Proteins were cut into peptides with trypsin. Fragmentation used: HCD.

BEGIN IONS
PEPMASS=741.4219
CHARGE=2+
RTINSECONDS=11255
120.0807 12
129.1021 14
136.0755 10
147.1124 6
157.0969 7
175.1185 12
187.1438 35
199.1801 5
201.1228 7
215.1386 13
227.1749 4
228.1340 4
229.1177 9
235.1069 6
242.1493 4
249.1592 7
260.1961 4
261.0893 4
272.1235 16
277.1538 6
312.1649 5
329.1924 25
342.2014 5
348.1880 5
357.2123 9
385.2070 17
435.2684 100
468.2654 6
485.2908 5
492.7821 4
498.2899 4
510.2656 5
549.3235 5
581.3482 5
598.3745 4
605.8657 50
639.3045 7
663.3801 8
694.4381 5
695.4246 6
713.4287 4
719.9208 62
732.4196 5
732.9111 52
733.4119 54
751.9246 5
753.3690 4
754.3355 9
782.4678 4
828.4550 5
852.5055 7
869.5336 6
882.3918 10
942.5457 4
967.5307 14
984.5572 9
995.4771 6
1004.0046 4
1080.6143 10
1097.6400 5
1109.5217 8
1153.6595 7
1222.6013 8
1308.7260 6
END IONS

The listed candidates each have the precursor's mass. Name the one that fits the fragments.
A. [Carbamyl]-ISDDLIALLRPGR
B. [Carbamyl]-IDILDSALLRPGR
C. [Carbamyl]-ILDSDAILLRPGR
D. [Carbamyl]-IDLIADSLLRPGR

B
The counts of b and y ions that match are 7 for A, 17 for B, 10 for C and 15 for D.

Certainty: 99%
Peak labels: 435.2684 [y8²⁺]; 733.4119 [p-NH3²⁺ iso1]; 732.9111 [p-NH3²⁺]; 605.8657 [y11²⁺]; 329.1924 [y3]; 385.2070 [b3]; 272.1235 [b2]; 129.1021 [a1]; 967.5307 [y9-NH3]; 175.1185 [y1]; 1080.6143 [y10-NH3]; 984.5572 [y9]; 229.1177 [int DI]; 357.2123 [a3]; 663.3801 [y12²⁺]; 157.0969 [b1]; 852.5055 [y8-NH3]; 1153.6595 [b10]; 201.1228 [int DI-CO]; 869.5336 [y8]; 468.2654 [y4-NH3]; 1308.7260 [y12-NH3]; 1097.6400 [y10]; 342.2014 [int DIL]; 732.4196 [p-H2O²⁺]; 581.3482 [y5-NH3]; 549.3235 [y10²⁺]; 199.1801 [int IL-CO]; 694.4381 [y6-NH3]; 485.2908 [y4]; 312.1649 [y3-NH3]; 598.3745 [y5]; 227.1749 [int IL]; 492.7821 [y9²⁺]; 753.3690 [b7-H2O]; 498.2899 [b4]
Likely co-fragmented peptide: IYLTADNLVLNLQDESFTR, charge 3, m/z 742.38; its peaks: 277.1538 [b2]; 510.2656 [y4]; 639.3045 [y5]; 754.3355 [y6]; 882.3918 [y7]; 995.4771 [y8]; 1109.5217 [y9]; 1222.6013 [y10]